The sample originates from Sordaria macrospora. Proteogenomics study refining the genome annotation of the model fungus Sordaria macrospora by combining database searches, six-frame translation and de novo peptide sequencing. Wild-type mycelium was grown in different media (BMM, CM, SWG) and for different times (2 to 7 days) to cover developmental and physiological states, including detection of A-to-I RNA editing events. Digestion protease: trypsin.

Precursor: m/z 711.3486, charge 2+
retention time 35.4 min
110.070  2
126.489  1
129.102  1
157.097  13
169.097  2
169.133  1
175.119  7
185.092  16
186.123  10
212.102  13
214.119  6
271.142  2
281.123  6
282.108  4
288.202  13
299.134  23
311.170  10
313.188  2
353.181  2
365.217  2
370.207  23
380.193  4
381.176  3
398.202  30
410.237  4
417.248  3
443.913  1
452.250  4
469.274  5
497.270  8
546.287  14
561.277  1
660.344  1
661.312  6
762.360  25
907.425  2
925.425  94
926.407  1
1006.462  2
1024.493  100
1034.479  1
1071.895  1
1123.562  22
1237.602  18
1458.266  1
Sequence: SPNVVYTDEEIR (confident)
Modifications: none
Precursor mass error: -0.5 ppm
Share of listed intensity explained: 95%
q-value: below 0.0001
Source protein: inositol-3-phosphate synthase (SMACR_06543, A0A8S8ZXD5)
Organism: Sordaria macrospora
Precursor neutral mass: 1420.683 Da
Peak labels:
ion	m/z
y(1)	175.119
y(2)	288.202
y(3)	417.248
y(4)	546.287
y(5)	661.312
y(6)	762.360
y(7)	925.425
y(8)	1024.493
y(9)	1123.562
y(10)	1237.602
b(2)	185.092
b(3)	299.134
b(4)	398.202
b(5)	497.270
b(3)-H2O	281.123
b(3)-NH3	282.108
b(4)-H2O	380.193
b(4)-NH3	381.176
a(2)	157.097
a(3)	271.142
a(4)	370.207
a(5)	469.274
int. NV-CO	186.123
int. PN	212.102
int. NV	214.119
int. PNV	311.170
int. NVV	313.188
int. PNVV	410.237